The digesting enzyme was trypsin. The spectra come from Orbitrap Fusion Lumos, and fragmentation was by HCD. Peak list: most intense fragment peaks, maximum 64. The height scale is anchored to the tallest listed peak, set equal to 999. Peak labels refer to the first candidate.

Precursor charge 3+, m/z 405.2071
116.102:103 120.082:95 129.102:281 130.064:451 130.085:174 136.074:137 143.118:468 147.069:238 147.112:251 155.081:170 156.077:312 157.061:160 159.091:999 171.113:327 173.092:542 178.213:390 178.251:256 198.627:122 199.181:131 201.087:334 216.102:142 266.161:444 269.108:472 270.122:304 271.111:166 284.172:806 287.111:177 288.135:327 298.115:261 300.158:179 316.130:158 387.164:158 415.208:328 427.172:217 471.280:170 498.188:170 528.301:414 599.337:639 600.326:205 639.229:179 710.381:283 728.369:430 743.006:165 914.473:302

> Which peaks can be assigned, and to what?
- y1, 147.112
- y2, 284.172
- y3, 415.208
- y4, 528.301
- y5, 599.337
- y6, 728.369
- y7, 914.473
- b2, 171.113
- b3, 300.158
- y1-H2O, 129.102
- y1-NH3, 130.085
- y2-H2O, 266.161
- a2, 143.118
- internal AE-CO, 173.092
- internal AE, 201.087
- internal MH, 269.108
- internal EW-CO, 288.135
- internal EW, 316.130
- Imm-W, 159.091

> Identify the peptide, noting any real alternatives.
VAEWEALMHK, 99%